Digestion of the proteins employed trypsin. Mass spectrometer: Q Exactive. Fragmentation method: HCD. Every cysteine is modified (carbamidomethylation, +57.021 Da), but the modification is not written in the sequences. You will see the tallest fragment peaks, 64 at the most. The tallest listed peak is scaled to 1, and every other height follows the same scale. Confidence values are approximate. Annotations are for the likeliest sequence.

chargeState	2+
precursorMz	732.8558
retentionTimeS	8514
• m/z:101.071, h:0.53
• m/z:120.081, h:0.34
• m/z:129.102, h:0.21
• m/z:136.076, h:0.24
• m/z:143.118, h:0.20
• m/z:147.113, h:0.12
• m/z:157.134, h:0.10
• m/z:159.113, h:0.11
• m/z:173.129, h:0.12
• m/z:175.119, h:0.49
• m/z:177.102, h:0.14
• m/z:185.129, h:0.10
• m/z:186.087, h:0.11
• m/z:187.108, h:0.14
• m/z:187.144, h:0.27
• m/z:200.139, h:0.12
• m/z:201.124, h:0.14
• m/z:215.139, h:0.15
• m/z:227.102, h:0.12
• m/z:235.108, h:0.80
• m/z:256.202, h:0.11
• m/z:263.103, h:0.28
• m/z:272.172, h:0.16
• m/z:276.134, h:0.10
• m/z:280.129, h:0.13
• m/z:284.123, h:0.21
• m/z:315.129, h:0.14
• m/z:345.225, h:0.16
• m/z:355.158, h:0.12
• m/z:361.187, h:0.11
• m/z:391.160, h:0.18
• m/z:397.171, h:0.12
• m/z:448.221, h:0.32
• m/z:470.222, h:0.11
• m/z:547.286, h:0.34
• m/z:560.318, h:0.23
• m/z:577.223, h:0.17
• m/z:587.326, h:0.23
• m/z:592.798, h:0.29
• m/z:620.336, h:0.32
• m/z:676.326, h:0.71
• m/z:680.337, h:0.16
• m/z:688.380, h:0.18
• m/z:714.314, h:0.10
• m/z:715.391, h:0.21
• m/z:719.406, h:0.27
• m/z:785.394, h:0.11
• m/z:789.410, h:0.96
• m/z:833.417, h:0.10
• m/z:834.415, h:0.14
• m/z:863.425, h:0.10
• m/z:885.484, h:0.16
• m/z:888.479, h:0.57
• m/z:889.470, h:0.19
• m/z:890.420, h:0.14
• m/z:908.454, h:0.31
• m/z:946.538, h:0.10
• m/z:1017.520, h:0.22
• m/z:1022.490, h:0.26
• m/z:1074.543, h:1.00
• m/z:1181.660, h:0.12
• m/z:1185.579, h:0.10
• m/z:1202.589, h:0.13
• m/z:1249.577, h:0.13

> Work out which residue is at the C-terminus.
It is arginine (R).

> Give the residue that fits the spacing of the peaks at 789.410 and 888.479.
With a residue mass of 99.068, valine (V) matches the gap of 99.069.

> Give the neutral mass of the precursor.
The neutral mass is 1463.697 Da, from (m/z − 1.00728) × 2.

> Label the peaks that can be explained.
175.12 [y(1)]; 361.19 [y(3)]; 547.29 [y(5)]; 676.33 [y(6)]; 789.41 [y(7)]; 888.48 [y(8)]; 1017.52 [y(9)]; 1074.54 [y(10)]; 263.10 [b(2)]; 391.16 [b(3)]; 577.22 [b(5)]; 1185.58 [y(11)-NH3]; 592.80 [y(11)-H2O++]; 235.11 [a(2)]; 159.11 [int VS-CO]; 186.09 [int QG]; 187.11 [int VS]; 276.13 [int FQ]; 315.13 [int QGE]; 101.07 [Q immonium]; 120.08 [F immonium]

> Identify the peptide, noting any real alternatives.
#1 DFQGEVIEVSGER, probability 99%

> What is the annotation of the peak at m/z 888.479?
m/z 888.479 is identified as y(8), representing the last 8 residues (VIEVSGER), charge 1+.

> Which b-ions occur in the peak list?
b2, b3 and b5.